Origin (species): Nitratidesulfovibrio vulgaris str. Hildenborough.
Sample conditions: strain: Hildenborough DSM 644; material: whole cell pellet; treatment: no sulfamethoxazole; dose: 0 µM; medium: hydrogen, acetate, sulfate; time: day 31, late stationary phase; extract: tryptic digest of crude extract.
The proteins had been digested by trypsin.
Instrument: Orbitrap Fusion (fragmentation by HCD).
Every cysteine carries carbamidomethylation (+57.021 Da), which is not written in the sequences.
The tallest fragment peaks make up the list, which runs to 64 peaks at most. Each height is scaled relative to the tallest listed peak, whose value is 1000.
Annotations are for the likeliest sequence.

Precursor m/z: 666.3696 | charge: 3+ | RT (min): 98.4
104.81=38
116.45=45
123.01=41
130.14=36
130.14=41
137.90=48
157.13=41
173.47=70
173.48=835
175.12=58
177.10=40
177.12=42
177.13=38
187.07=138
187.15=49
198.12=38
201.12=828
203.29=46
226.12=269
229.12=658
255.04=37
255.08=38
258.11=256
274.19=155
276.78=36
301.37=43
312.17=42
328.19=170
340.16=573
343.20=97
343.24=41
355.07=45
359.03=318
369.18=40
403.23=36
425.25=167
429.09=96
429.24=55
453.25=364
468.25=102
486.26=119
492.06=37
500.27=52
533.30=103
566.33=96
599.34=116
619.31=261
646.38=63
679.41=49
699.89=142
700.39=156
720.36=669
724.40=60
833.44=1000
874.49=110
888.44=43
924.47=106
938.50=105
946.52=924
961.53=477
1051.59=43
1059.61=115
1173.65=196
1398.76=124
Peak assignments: 175.12 [y1]; 198.12 [int(PQ-CO)]; 201.12 [a2]; 226.12 [int(PQ)]; 229.12 [b2]; 274.19 [y2]; 328.19 [b3]; 340.16 [int(PQN)]; 403.23 [y3]; 429.24 [b4]; 453.25 [int(IPQN)]; 468.25 [b5-H2O]; 486.26 [b5]; 566.33 [int(PQNII)]; 599.34 [b6]; 619.31 [y5]; 679.41 [int(PQNIII)]; 699.89 [y12^2+]; 700.39 [y12^2+ M+1]; 720.36 [y6]; 833.44 [y7]; 938.50 [b9]; 946.52 [y8]; 1051.59 [b10]; 1059.61 [y9]; 1173.65 [y10]; 1398.76 [y12]
Proposed peptide: DLVTGIPQNIIITSEEVR (prob. 99%)
Modified residues: none; Intensity explained: 66%; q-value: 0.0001; Observed mass: 1996.087 Da; Order not shown by the fragments: D1-L2, P7-Q8, S14-E15
Likely also present: ADAISDLLAEVSK/2 at m/z 666.36, with 187.07 [b2]; 258.11 [b3]; 533.30 [y5]; 646.38 [y6]; 874.49 [y8]; 961.53 [y9]